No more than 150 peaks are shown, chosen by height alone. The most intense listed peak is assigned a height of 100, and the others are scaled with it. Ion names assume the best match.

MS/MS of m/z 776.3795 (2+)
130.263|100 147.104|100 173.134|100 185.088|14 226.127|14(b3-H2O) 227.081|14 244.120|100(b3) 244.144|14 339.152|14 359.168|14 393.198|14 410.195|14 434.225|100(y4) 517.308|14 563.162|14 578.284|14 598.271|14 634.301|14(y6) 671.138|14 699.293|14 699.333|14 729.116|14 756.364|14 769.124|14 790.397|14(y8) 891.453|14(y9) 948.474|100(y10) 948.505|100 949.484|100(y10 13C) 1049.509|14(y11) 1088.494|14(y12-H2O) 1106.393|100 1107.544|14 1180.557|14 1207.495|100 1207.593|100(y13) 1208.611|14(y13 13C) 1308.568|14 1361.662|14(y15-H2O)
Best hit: TAATTGTGTGVEATGEK
Confidence: almost certain, 99%
Close rivals: none
Precursor mass error: +1.3 ppm
Intensity explained: 41%
Protein match: Dehydrin (QYE76_006891, A0AAD8RZ53)
Taxon: Lolium multiflorum

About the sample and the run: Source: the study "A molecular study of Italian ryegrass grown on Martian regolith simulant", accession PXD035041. This one is from Lolium multiflorum. Recorded for this sample: material: root. The sample was digested using trypsin. The spectra were recorded on TripleTOF 6600.